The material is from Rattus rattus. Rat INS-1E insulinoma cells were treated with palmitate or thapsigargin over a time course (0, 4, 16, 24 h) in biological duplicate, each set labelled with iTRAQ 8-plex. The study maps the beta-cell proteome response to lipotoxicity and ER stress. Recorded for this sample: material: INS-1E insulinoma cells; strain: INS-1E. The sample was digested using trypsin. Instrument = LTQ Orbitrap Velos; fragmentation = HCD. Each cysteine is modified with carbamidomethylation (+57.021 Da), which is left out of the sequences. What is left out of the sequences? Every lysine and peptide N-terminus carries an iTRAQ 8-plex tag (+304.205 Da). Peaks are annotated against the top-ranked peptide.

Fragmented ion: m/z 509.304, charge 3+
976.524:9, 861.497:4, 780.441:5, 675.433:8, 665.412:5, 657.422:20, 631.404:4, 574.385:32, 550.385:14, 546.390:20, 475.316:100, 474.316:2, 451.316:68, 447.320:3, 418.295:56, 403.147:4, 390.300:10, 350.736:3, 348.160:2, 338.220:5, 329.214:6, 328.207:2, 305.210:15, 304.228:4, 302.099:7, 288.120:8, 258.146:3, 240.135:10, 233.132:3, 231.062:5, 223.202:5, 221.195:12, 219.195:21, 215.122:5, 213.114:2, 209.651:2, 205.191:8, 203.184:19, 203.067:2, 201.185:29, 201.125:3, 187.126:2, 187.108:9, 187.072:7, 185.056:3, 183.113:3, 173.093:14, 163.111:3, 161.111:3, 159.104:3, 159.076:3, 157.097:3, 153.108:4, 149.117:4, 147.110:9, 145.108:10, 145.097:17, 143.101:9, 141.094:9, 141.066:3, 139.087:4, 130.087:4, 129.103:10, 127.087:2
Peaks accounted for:
y1 +K	451.32
y2 +V	550.39
y3 +D	665.41
y4 +D	780.44
b1 +L	418.30
b2 +G	475.32
b3 +V	574.39
b4 +T	675.43
b6 +AD	861.50
b7 +D	976.52
b4-H2O	657.42
a1	390.30
a2	447.32
a3	546.39
internal GV-CO	129.10
internal TA-CO	145.10
internal GV	157.10
internal AD-CO	159.08
internal TA	173.09
internal VT-H2O	183.11
internal AD	187.07
internal VT	201.13
internal DD-CO	203.07
internal DD	231.06
internal GVT-H2O	240.14
internal GVT	258.15
internal TAD	288.12
internal ADD	302.10
internal TADD	403.15
whole tag	305.21
Candidates:
- LGVTADDVK (secure, 99%)
Intensity explained: 69%; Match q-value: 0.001; Precursor neutral mass: 1524.890 Da